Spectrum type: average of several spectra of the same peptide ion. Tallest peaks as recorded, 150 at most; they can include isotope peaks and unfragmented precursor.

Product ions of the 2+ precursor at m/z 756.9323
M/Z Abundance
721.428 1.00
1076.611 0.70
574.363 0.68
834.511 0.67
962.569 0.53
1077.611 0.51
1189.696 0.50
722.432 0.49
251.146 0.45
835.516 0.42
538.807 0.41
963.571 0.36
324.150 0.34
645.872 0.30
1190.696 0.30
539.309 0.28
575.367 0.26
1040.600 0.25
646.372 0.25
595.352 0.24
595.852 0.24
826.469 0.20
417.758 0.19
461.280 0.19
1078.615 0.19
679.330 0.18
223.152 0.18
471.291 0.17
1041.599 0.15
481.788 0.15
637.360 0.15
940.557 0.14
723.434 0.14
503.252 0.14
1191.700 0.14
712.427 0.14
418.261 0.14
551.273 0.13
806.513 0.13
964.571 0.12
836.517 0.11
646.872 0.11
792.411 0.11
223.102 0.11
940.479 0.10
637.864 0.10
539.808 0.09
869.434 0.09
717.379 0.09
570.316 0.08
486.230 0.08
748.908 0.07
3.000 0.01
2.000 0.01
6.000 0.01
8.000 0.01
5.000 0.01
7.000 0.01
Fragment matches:
m/z 223.102: y2
m/z 223.152: a2
m/z 251.146: b2
m/z 324.150: y3
m/z 417.758: b7(2+)
m/z 418.261: b7(2+) iso1
m/z 461.280: b4
m/z 471.291: internal PLIF
m/z 481.788: b8(2+)
m/z 503.252: internal FLQN
m/z 538.807: b9(2+)
m/z 539.309: b9(2+) iso1
m/z 539.808: b9(2+) iso2
m/z 551.273: y5
m/z 574.363: b5
m/z 575.367: b5 iso1
m/z 595.352: b10(2+)
m/z 595.852: b10(2+) iso1
m/z 637.360: b11-17(2+)
m/z 637.864: b11-17(2+) iso1
m/z 645.872: b11(2+)
m/z 646.372: b11(2+) iso1
m/z 646.872: b11(2+) iso2
m/z 679.330: y6
m/z 712.427: internal PLIFLQ
m/z 721.428: b6
m/z 722.432: b6 iso1
m/z 723.434: b6 iso2
m/z 792.411: y7
m/z 806.513: a7
m/z 834.511: b7
m/z 835.516: b7 iso1
m/z 836.517: b7 iso2
m/z 962.569: b8
m/z 963.571: b8 iso1
m/z 964.571: b8 iso2
m/z 1076.611: b9
m/z 1077.611: b9 iso1
m/z 1078.615: b9 iso2
m/z 1189.696: b10
m/z 1190.696: b10 iso1
m/z 1191.700: b10 iso2
Call: HIPLIFLQNITGF
How sure: 0.99
Modifications: none | Monoisotopic mass: 1511.8500 Da | Bonds covered: 9 of 12 | Residues whose order the peaks leave open: H1-I2, P3-L4, G12-F13

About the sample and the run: This sample is of Zea mays origin. Fragmentation by CID.